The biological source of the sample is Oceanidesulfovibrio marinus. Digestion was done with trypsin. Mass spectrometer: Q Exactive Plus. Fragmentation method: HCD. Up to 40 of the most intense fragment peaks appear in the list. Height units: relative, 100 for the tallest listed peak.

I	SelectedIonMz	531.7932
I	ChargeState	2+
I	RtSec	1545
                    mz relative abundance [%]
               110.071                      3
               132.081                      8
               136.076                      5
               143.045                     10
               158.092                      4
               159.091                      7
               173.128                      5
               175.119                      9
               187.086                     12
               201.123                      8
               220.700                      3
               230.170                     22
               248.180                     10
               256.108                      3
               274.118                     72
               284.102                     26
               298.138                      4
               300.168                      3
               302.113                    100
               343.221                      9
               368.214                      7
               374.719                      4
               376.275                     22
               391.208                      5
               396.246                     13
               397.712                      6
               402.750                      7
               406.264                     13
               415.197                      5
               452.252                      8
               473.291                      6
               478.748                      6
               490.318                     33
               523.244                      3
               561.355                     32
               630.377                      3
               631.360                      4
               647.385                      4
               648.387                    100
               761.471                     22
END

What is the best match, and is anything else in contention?
DWISANK[+229.1629], probability 99%

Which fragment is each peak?
y1 at 376.28, y2 at 490.32, y3 at 561.36, y4 at 648.39, y5 at 761.47, b2 at 302.11, b3 at 415.20, y2-NH3 at 473.29, y4-H2O at 630.38, y4-NH3 at 631.36, b2-H2O at 284.10, a2 at 274.12, internal-IS-CO at 173.13, internal-IS at 201.12, internal-WI at 300.17, imm W at 159.09, tag ion at 230.17

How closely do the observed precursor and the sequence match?
The calculated m/z is 531.7927, so the error is +0.9 ppm.

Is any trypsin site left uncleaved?
No site was missed.

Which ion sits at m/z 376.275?
For m/z 376.275, the assignment is y1: the last residue (K), charge 1+.

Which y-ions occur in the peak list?
y1, y2, y3, y4 and y5.